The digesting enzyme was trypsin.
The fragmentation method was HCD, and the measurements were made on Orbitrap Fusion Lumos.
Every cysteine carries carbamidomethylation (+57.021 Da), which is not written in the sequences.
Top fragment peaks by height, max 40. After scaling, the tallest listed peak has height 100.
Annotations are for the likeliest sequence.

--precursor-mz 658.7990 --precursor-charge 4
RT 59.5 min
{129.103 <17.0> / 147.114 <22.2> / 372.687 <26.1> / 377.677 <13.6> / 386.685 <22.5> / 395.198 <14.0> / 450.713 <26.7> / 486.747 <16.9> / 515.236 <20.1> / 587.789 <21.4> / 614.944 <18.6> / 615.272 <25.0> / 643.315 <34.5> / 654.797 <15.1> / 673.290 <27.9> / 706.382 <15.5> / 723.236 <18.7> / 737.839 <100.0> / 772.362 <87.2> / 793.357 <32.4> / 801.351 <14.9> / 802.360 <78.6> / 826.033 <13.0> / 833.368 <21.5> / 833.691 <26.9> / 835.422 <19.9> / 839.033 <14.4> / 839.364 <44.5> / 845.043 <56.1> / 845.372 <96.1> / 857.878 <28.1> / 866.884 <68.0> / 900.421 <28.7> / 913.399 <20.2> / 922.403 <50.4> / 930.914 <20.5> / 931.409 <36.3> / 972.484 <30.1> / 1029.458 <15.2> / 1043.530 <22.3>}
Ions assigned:
* 129.103 = a2
* 147.114 = y1
* 377.677 = b7-18^2
* 386.685 = b7^2
* 450.713 = b8^2
* 486.747 = y8^2
* 515.236 = b9^2
* 587.789 = y10^2
* 643.315 = b6
* 706.382 = y6
* 737.839 = y13^2
* 772.362 = b7
* 793.357 = y14-18^2
* 802.360 = y14^2
* 826.033 = y21^3
* 835.422 = y7
* 845.043 = y22^3
* 845.372 = y22^3+i
* 857.878 = y15-18^2
* 866.884 = y15^2
* 900.421 = b8
* 922.403 = y16-17^2
* 930.914 = y16^2
* 931.409 = y16^2+i
* 972.484 = y8
* 1029.458 = b9
* 1043.530 = y9
Possible peptides:
1. VGDRNTEQEEGNEMAHEVEMTVK (0.99)
Formula: C105H170N32O43S2; Calculated mass: 2631.1541 Da; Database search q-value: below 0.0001; Residues whose order the peaks leave open: D3-T6, G11-E13, V18-V22